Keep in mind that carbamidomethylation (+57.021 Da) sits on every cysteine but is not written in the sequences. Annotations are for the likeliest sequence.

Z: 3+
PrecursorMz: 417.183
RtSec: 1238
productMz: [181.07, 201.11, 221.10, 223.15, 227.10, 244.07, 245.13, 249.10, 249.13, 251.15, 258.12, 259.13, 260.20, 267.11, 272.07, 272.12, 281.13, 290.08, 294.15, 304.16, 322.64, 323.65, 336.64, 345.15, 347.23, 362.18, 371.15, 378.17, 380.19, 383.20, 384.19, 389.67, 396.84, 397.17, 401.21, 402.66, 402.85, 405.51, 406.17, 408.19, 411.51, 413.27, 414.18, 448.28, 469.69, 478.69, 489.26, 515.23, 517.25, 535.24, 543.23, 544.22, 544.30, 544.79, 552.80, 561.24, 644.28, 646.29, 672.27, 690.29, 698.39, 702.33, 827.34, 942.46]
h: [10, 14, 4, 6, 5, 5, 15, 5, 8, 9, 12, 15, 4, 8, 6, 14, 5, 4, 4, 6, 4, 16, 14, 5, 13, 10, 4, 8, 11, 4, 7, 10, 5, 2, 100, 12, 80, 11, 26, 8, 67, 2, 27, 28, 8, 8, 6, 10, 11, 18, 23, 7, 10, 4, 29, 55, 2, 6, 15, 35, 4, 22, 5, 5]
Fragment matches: b1 (181.07), y3^2+ (201.11), int. PE (227.10), int. EH-H2O (249.10), int. EH (267.11), int. EC-H2O (272.07), y4-H2O^2+ (272.12), y4^2+ (281.13), int. EC (290.08), b2 (294.15), y2 (304.16), y5-H2O^2+ (336.64), b5^2+ (345.15), int. LEH-H2O (362.18), int. LEH (380.19), y3-H2O (383.20), y3-NH3 (384.19), y3 (401.21), precursor-NH3^3+ (411.51), y6^2+ (414.18), y7-H2O^2+ (469.69), y7^2+ (478.69), y8^2+ (535.24), y4-H2O (543.23), y4-NH3 (544.22), y4 (561.24), y5-H2O (672.27), y5 (690.29), y6 (827.34)
Match: [Carbamyl]-HLEHECPER (0.99)
Mods: carbamylation on the N-terminus
Chemical formula: C50H76N18O18S
Calculated mass: 1248.5306 Da
Intensity explained: 55%
Bond coverage: 7 of 8
From protein: TNF receptor-associated factor 2 (TRAF2, Q12933)
Residues: 151-159
Species: Homo sapiens
Observed mass: 1248.527 Da
Stretches of unproven order: E8-R9

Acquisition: organism=Homo sapiens. The sample: strain: BT-474; material: cultured breast cancer cells; extract: full proteome, hydrophilic strong anion exchange fractionation; fraction: 16. The proteins underwent trypsin digestion. Method used for fragmentation: HCD.